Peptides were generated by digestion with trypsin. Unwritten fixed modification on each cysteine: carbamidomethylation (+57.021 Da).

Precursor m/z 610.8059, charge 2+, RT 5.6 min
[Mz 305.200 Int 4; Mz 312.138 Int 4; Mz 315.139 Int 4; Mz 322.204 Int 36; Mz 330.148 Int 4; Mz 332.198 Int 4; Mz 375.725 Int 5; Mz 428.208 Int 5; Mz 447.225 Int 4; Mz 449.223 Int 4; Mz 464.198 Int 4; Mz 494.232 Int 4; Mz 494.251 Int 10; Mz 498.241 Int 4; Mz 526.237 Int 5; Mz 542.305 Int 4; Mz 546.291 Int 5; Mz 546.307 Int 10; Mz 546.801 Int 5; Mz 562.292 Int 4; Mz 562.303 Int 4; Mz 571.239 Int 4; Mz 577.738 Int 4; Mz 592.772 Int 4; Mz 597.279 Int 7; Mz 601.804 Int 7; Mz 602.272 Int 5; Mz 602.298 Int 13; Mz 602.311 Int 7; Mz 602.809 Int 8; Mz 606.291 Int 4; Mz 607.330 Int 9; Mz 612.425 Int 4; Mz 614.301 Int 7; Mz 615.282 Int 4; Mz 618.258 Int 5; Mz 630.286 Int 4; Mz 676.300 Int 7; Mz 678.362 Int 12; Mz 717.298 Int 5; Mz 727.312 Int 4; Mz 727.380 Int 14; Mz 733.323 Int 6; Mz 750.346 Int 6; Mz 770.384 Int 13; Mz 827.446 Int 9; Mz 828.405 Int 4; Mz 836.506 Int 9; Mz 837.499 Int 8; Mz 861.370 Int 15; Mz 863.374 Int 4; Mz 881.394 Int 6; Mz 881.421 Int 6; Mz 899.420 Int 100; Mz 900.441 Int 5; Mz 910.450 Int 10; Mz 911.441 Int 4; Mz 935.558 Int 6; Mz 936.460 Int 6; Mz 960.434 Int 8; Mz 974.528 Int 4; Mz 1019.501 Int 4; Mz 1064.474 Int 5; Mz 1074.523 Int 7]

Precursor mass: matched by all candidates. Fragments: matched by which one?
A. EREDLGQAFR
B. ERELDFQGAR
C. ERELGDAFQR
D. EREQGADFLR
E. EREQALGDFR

EREQALGDFR, option E.

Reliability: 99%
Assigned peaks: [(494.232, "y4"), (607.330, "y5"), (678.362, "y6"), (546.291, "y9²⁺"), (614.301, "b5"), (727.380, "b6"), (899.420, "b8"), (1074.523, "y9-NH3"), (526.237, "b4-NH3"), (597.279, "b5-NH3"), (881.421, "b8-H2O"), (601.804, "prec-H2O²⁺"), (602.298, "prec-NH3²⁺"), (602.311, "prec-H2O²⁺ iso1"), (602.809, "prec-H2O²⁺ iso2")]